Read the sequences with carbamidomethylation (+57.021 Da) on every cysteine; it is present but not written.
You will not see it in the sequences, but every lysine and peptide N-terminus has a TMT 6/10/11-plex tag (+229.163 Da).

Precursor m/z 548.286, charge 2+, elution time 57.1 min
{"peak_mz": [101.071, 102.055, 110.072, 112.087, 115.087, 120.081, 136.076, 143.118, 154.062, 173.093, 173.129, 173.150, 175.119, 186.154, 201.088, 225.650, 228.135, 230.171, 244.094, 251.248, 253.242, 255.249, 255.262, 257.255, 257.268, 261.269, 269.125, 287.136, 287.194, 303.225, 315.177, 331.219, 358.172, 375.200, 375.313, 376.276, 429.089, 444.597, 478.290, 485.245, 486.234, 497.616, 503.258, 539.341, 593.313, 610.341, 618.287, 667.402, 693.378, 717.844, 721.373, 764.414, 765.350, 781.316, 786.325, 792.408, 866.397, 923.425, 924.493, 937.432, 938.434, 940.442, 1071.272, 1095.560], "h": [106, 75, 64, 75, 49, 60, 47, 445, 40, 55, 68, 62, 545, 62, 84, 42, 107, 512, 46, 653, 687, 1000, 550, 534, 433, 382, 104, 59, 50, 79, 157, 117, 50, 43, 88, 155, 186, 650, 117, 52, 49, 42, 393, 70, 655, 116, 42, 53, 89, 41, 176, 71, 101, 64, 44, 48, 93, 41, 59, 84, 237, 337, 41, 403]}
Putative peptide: TFDQAER (near certain, 99%)
Neutral mass: 1094.557 Da
Peak identities: 101.07 -> Imm-Q, 102.06 -> Imm-E, 112.09 -> Imm-R-NH3, 120.08 -> Imm-F, 175.12 -> y1, 230.17 -> tag ion, 287.14 -> y2-NH3, 303.23 -> a1, 331.22 -> b1, 358.17 -> y3-NH3, 375.20 -> y3, 478.29 -> b2, 485.25 -> y4-H2O, 486.23 -> y4-NH3, 503.26 -> y4, 593.31 -> b3, 618.29 -> y5, 693.38 -> a4, 721.37 -> b4, 764.41 -> a5, 765.35 -> y6, 792.41 -> b5, 1095.56 -> p

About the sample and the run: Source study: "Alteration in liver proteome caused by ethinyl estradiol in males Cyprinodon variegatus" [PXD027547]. Organism: Cyprinodon variegatus. Recorded for this sample: run type: fraction series; material: liver; sex: male; TMT mix: 5 ethinyl estradiol 100 ng/L pools and 5 solvent control (DMSO) pools; time: 7 days exposure. Proteins were proteolysed with trypsin. Instrument | LTQ Orbitrap Elite.